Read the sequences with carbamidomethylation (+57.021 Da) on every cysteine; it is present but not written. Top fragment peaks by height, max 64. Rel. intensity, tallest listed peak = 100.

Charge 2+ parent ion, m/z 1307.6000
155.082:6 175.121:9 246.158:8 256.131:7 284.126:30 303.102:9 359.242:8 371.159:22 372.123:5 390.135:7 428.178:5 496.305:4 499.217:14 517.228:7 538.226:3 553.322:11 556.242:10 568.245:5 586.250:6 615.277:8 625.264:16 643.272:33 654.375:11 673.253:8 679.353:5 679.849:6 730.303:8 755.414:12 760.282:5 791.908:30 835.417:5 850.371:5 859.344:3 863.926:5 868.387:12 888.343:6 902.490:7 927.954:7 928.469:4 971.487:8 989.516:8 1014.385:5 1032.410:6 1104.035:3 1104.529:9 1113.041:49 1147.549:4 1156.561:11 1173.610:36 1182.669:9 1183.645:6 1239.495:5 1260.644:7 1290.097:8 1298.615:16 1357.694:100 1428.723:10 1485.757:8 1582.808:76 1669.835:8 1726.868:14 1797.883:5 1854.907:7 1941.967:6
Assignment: [Acetyl]-MESPGESGAGSPGAPSPSSFTTGHLAR [very strong, 99%]
Error: +3.4 ppm; Matched intensity: 82%; Bond coverage: 22 of 26; From protein: Ras and Rab interactor 1 (RIN1, Q13671); Neutral mass: 2613.185 Da
Identified fragments: y13 = 1357.69 | y16 = 1582.81 | y24^2+ = 1113.04 | y11 = 1173.61 | PGE internal = 284.13 | y16^2+ = 791.91 | ESPG internal = 371.16 | precursor-H2O^2+ = 1298.62 | PGESGA internal = 499.22 | y18 = 1726.87 | y7 = 755.41 | y25^2+ = 1156.56 | y6 = 654.38 | y5 = 553.32 | y14 = 1428.72 | y1 = 175.12 | y24-NH3^2+ = 1104.53 | b2 = 303.10 | y21^2+ = 971.49 | y2 = 246.16 | y15 = 1485.76 | y3 = 359.24 | y17 = 1669.84 | y9 = 989.52 | b6 = 673.25 | APS internal = 256.13 | y20^2+ = 927.95 | y12 = 1260.64 | b3 = 390.14 | y20 = 1854.91 | y8 = 902.49 | b11 = 1032.41 | y21 = 1941.97 | PG internal = 155.08 | y13^2+ isotope = 679.85 | b9 = 888.34 | b11-H2O = 1014.39 | b14-H2O = 1239.50 | b3-H2O = 372.12 | b7 = 760.28 | y17^2+ = 835.42 | y18^2+ = 863.93 | y19 = 1797.88 | y13^2+ = 679.35 | PGESG internal = 428.18 | y25-H2O^2+ = 1147.55 | y4 = 496.31 | y24-H2O^2+ = 1104.04

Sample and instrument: Sample origin: Homo sapiens. Protein digestion was performed with trypsin. Spectra were acquired by HCD fragmentation.